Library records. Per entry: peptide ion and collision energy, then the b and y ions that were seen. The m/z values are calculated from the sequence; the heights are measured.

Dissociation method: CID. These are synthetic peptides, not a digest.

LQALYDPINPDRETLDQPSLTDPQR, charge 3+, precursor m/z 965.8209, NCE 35
313.187 : 10 (b3)
400.230 : 28 (y3)
426.271 : 6 (b4)
457.241 : 8 (y8^2)
515.257 : 5 (y4)
521.270 : 2 (y9^2)
589.334 : 6 (b5)
616.305 : 9 (y5)
704.361 : 15 (b6)
729.389 : 4 (y6)
763.386 : 2 (b13^2)
813.910 : 8 (b14^2)
816.421 : 9 (y7)
828.421 : 10 (y14^2)
870.452 : 14 (b15^2)
885.935 : 7 (y15^2)
913.474 : 94 (y8)
914.498 : 46 (b8)
927.965 : 29 (b16^2)
934.461 : 27 (y16^2)
991.995 : 38 (b17^2)
1028.541 : 10 (b9)
1040.521 : 3 (b18^2)
1041.532 : 24 (y9)
1048.024 : 2 (y18^2)
1084.037 : 2 (b19^2)
1096.551 : 100 (y19^2)
1140.579 : 8 (b20^2)
1154.064 : 69 (y20^2)
1156.559 : 20 (y10)
1191.103 : 6 (b21^2)
1235.596 : 88 (y21^2)
1240.621 : 5 (b11)
1248.616 : 23 (b22^2)
1269.643 : 5 (y11)
1292.138 : 35 (y22^2)
1327.656 : 93 (y23^2)
1370.691 : 2 (y12)
1396.722 : 2 (b12)
1525.765 : 2 (b13)
1739.896 : 2 (b15)
1854.923 : 2 (b16)
1982.982 : 4 (b17)

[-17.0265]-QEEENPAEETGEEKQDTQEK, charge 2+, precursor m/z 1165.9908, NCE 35
370.124 : 3 (b3)
404.214 : 1 (y3)
499.167 : 7 (b4)
505.262 : 33 (y4)
596.278 : 4 (y10^2)
613.210 : 18 (b5)
620.289 : 13 (y5)
710.263 : 15 (b6)
711.323 : 6 (y12^2)
748.347 : 16 (y6)
775.844 : 5 (y13^2)
781.300 : 12 (b7)
792.321 : 1 (b14^2)
811.363 : 3 (y14^2)
856.350 : 1 (b15^2)
859.889 : 100 (y15^2)
876.442 : 33 (y7)
910.342 : 11 (b8)
916.911 : 46 (y16^2)
964.387 : 2 (b17^2)
981.432 : 14 (y17^2)
1005.485 : 34 (y8)
1028.417 : 5 (b18^2)
1039.385 : 4 (b9)
1045.953 : 22 (y18^2)
1092.938 : 4 (b19^2)
1110.475 : 1 (y19^2)
1134.527 : 14 (y9)
1140.433 : 6 (b10)
1191.549 : 46 (y10)
1197.454 : 2 (b11)
1292.596 : 63 (y11)
1326.497 : 1 (b12)
1421.639 : 50 (y12)
1550.682 : 28 (y13)
1621.719 : 8 (y14)
1711.693 : 6 (b15)
1718.771 : 23 (y15)
1826.720 : 35 (b16)
1927.768 : 3 (b17)

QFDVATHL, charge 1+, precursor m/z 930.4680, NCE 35
269.161 : 20 (y2)
370.208 : 32 (y3)
391.161 : 3 (b3)
441.246 : 38 (y4)
490.230 : 4 (b4)
540.314 : 42 (y5)
561.267 : 7 (b5)
655.341 : 27 (y6)
662.314 : 19 (b6)
799.373 : 100 (b7)
802.409 : 4 (y7)

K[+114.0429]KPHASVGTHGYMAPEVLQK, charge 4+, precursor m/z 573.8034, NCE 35
226.134 : 2 (b5^3)
234.650 : 3 (b3^2)
244.166 : 3 (y4^2)
275.171 : 8 (y2)
288.168 : 1 (b7^3)
303.180 : 6 (b4^2)
307.175 : 2 (b8^3)
338.698 : 10 (b5^2)
340.858 : 1 (b9^3)
357.213 : 30 (y6^2)
371.240 : 8 (b2)
382.214 : 8 (b6^2)
386.544 : 18 (b10^3)
388.255 : 6 (y3)
392.732 : 4 (y7^2)
405.551 : 43 (b11^3)
424.885 : 2 (y11^3)
431.748 : 11 (b7^2)
458.252 : 5 (y8^2)
460.259 : 87 (b8^2)
468.293 : 3 (b3)
477.575 : 4 (y13^3)
487.324 : 20 (y4)
503.586 : 58 (b13^3)
510.783 : 11 (b9^2)
527.265 : 70 (b14^3)
539.784 : 6 (y9^2)
559.616 : 100 (b15^3)
563.287 : 11 (y16^3)
568.294 : 3 (y10^2)
579.312 : 4 (b10^2)
602.630 : 11 (b16^3)
605.352 : 6 (b4)
607.823 : 12 (b11^2)
608.974 : 4 (y17^3)
616.366 : 9 (y5)
635.653 : 11 (b17^3)
636.824 : 5 (y11^2)
641.324 : 11 (y18^3)
673.347 : 4 (b18^3)
676.389 : 3 (b5)
684.023 : 7 (y19^3)
687.348 : 9 (y12^2)
689.355 : 30 (b12^2)
713.419 : 72 (y6)
715.858 : 16 (y13^2)
754.875 : 26 (b13^2)
763.421 : 2 (b6)
765.393 : 8 (y14^2)
784.456 : 26 (y7)
790.394 : 37 (b14^2)
808.909 : 18 (y15^2)
844.427 : 9 (y16^2)
862.489 : 2 (b7)
903.441 : 17 (b16^2)
912.957 : 2 (y17^2)
915.497 : 22 (y8)
952.975 : 9 (b17^2)
961.483 : 5 (y18^2)
1009.517 : 2 (b18^2)
1078.560 : 1 (y9)
1135.582 : 6 (y10)

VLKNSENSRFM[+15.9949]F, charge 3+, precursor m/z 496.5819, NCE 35
166.086 : 10 (y1)
213.160 : 14 (b2)
313.122 : 5 (y2)
336.190 : 14 (b6^2)
393.211 : 6 (b7^2)
409.187 : 10 (y6^2)
436.727 : 2 (b8^2)
455.298 : 1 (b4)
460.190 : 11 (y3)
514.778 : 14 (b9^2)
542.330 : 1 (b5)
574.245 : 3 (y9^2)
588.312 : 9 (b10^2)
616.291 : 6 (y4)
638.293 : 100 (y10^2)
661.830 : 59 (b11^2)
671.372 : 11 (b6)
694.835 : 54 (y11^2)
703.323 : 11 (y5)
817.366 : 23 (y6)